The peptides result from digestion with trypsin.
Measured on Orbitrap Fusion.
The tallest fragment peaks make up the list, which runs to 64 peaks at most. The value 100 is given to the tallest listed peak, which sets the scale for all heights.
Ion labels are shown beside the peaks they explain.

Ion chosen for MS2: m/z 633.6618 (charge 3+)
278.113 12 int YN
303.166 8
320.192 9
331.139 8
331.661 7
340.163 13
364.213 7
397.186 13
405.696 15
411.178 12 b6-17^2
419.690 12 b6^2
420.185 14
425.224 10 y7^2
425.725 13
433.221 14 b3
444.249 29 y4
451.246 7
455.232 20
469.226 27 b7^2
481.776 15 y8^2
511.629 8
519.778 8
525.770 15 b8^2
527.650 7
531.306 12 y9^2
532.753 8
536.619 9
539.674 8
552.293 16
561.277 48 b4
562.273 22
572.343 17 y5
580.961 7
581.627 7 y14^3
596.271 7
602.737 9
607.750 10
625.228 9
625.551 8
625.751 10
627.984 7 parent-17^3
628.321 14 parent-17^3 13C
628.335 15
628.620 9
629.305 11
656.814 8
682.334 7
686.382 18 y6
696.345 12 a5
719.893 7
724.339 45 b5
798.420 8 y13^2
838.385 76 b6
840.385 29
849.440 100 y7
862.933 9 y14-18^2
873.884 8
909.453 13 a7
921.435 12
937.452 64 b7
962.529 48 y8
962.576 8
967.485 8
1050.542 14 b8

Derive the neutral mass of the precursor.
1897.964 Da. Working: subtract the proton mass 1.00728 from the m/z, then multiply by 3.

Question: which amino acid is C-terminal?
Lysine, K.

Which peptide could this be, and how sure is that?
RFEQYNVIYNKPAEK 99%